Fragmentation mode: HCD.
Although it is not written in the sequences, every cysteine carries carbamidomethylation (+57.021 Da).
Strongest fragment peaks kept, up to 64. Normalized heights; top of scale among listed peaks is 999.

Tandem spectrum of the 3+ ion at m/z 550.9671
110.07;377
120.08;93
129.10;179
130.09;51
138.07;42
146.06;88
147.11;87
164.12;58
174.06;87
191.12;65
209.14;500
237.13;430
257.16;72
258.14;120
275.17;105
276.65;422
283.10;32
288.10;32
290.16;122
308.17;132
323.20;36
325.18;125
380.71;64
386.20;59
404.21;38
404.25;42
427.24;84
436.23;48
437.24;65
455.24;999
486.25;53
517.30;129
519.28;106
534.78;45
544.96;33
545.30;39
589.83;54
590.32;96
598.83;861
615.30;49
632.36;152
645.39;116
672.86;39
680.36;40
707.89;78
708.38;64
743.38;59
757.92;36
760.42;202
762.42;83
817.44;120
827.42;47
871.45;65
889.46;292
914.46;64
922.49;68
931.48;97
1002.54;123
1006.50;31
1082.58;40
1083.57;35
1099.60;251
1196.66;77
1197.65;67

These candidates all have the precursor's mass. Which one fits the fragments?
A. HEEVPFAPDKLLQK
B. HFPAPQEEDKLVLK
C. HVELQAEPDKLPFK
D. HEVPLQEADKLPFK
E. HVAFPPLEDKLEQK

HVAFPPLEDKLEQK, labeled E. Match counts for b and y ions: 2 for A, 1 for B, 4 for C, 1 for D and 20 for E.

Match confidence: confident
Interpreted peaks:
110.07: imm. H
120.08: imm. F
129.10: y1-H2O
130.09: y1-NH3
147.11: y1
209.14: a2
237.13: b2
257.16: y2-H2O
258.14: y2-NH3
275.17: y2
276.65: b5++
290.16: b3-H2O
308.17: b3
323.20: y5++
325.18: b6++
380.71: y6++
386.20: y3-H2O
404.21: y3
427.24: a4
436.23: y7-H2O++
437.24: internal PPLE
455.24: b4
486.25: internal LEDK
517.30: y4
544.96: precursor-H2O+++
545.30: precursor-H2O+++ M+1
589.83: y10-H2O++
590.32: y10-NH3++
598.83: y10++
645.39: y5
680.36: b12-NH3++
760.42: y6
762.42: b7
871.45: y7-H2O
889.46: y7
1002.54: y8
1006.50: b9
1099.60: y9
1196.66: y10